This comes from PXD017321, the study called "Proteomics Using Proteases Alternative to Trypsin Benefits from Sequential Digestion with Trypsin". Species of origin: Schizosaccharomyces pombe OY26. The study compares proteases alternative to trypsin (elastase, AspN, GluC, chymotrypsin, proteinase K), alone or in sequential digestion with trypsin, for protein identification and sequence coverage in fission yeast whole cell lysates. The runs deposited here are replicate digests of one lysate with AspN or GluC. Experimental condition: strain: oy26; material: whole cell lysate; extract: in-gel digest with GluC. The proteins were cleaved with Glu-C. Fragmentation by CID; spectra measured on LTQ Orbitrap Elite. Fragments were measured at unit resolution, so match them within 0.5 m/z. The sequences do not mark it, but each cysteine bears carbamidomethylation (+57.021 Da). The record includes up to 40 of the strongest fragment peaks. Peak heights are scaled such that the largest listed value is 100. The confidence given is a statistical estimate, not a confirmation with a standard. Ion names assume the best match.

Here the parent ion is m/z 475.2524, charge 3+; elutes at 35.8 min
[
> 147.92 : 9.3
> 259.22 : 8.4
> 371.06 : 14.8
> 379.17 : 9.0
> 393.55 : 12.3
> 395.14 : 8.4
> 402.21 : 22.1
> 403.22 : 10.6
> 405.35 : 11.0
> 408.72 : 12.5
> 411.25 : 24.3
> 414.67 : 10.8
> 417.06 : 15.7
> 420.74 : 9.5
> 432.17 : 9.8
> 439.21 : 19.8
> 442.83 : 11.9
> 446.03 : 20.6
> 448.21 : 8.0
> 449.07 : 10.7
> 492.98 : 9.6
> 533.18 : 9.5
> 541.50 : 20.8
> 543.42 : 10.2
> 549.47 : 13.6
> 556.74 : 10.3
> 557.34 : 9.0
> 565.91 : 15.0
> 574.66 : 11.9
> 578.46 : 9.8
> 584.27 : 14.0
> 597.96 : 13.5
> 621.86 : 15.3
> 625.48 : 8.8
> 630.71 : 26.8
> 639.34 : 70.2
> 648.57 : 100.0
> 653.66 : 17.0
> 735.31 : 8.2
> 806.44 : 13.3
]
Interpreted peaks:
  147.92 y1
  405.35 y3
  735.31 y6
  806.44 y7
  541.50 y9^2+
  597.96 y10^2+
  648.57 y11^2+
  574.66 b10^2+
  639.34 b11^2+
Candidate sequences:
#1 KTIKFADKSQEE (prob. 99%)
Mods: none
Calculated mass: 1422.7355 Da
Intensity explained: 39%
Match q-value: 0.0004
Source protein: Chromatin-associated protein swi6 (swi6, P40381)
Precursor neutral mass: 1422.735 Da